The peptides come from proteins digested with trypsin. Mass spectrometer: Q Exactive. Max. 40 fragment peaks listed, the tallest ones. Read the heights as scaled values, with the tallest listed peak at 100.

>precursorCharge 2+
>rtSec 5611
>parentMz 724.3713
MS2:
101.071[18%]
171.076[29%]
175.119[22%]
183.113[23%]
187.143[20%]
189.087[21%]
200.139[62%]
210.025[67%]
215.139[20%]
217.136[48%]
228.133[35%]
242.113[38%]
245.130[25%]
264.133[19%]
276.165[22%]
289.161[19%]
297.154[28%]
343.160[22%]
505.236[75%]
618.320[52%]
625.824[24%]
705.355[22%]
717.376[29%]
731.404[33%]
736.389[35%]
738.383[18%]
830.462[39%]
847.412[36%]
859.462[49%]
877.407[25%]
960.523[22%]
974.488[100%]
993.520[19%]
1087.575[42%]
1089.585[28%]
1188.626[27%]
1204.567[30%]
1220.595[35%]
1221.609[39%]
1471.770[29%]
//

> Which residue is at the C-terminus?
Arginine (R)

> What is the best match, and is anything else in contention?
{"TSATLDQLISENR": "99%"}

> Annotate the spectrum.
974.488,y8
505.236,y4
618.320,y5
859.462,y7
1087.575,y9
242.113,b3-H2O
731.404,y6
171.076,b2-H2O
1188.626,y10
175.119,y1
343.160,b4-H2O
189.087,b2
289.161,y2
101.071,imm(Q)
Likely interfering peptide: NLNNYIEAEGLAK (2+, m/z 724.87): b2 228.133, y7 717.376, y8 830.462, y9 993.520, y11 1221.609